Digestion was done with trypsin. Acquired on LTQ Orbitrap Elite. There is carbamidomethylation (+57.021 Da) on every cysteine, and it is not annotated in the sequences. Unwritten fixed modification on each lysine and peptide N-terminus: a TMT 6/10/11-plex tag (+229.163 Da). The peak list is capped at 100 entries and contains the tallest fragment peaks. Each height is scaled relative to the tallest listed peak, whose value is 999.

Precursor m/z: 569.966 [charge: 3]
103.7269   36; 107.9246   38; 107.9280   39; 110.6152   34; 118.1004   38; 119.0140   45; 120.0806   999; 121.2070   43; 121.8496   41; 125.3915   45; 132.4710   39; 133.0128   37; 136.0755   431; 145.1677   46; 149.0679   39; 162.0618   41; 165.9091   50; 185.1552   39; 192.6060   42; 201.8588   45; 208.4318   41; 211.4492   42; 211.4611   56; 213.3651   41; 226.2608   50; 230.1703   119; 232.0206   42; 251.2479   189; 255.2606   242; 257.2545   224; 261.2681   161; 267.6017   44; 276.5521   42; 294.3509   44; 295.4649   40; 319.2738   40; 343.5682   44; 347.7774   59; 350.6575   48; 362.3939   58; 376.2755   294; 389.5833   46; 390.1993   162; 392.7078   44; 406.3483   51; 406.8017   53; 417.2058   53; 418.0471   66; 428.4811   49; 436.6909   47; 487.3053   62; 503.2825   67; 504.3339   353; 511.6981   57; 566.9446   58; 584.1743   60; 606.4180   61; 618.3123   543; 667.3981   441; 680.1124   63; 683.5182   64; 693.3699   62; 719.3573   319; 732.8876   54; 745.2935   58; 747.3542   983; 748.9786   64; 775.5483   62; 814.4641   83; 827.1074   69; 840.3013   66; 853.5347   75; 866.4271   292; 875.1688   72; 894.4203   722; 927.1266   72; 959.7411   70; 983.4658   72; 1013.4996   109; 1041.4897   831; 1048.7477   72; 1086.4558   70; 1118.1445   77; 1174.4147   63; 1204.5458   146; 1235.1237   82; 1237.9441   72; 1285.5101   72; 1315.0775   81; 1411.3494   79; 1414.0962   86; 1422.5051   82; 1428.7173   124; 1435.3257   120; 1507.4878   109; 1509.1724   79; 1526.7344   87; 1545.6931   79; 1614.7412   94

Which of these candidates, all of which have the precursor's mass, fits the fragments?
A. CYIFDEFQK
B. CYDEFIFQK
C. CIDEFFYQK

Option C. Per candidate, the matched b and y ions number 4 for A, 4 for B and 11 for C.

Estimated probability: 99%
Fragment ions: y1 376.28 | y2 504.33 | y3 667.40 | y4 814.46 | b1 390.20 | b2 503.28 | b3 618.31 | b4 747.35 | b5 894.42 | b6 1041.49 | b7 1204.55 | y2-NH3 487.31 | a4 719.36 | a5 866.43 | a6 1013.50 | imm. F 120.08 | imm. Y 136.08 | tag ion 230.17